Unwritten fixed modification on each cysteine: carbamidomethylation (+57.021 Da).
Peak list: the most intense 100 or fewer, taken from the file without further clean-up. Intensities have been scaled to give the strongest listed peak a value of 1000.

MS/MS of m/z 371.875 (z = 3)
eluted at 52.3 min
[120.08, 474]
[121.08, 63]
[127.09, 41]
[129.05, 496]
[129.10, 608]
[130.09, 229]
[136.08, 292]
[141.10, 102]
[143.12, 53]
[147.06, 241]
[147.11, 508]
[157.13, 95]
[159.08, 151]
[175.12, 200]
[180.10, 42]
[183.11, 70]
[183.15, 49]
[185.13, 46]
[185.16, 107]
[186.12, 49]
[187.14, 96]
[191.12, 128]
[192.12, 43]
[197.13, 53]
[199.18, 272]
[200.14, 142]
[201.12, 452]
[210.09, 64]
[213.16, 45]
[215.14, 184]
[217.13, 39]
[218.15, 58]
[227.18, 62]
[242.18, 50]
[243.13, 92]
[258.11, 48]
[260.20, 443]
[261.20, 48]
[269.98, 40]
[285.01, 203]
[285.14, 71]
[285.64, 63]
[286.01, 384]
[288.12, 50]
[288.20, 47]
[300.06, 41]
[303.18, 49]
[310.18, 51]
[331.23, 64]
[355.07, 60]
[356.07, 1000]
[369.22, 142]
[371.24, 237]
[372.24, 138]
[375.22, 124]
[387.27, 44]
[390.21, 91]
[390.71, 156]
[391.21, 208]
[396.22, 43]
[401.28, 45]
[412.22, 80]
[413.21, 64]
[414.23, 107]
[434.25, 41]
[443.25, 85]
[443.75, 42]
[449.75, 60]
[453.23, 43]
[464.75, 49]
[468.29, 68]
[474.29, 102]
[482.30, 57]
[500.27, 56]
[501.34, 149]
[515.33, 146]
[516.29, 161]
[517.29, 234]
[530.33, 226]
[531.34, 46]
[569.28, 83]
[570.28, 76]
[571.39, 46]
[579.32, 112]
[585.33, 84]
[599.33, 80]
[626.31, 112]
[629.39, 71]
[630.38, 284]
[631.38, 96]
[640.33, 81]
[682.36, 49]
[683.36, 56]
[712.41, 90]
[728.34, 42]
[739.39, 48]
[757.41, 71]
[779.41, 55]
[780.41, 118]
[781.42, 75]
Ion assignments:
147.11	y1+
260.20	y2+
375.22	y3+
474.29	y4+
757.41	y7+
443.25	y8++
414.23	b4+
640.33	b6+
739.39	b7+
129.10	y1-H2O+
130.09	y1-NH3+
242.18	y2-H2O+
585.33	y5-H2O+
683.36	y6-NH3+
434.25	y8-H2O++
396.22	b4-H2O+
201.12	a2+
261.20	y2+ 13C
443.75	y8++ 13C
Best candidate: DLKGPEVDIK 0.99
Calculated mass: 1112.6077 Da; Share of listed intensity explained: 25%; Cleavages seen: 7 of 9; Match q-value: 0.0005; Neutral mass: 1112.603 Da

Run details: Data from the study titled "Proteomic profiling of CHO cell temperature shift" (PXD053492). The sample was prepared from Cricetulus griseus. Sample conditions: strain: CHO-K1 (monoclonal antibody producing); material: cells; medium: SFM-II; treatment: temperature shift to 31 °C. Proteolysis was carried out with trypsin. Peptides were fragmented with HCD and the spectra were recorded on Orbitrap Eclipse.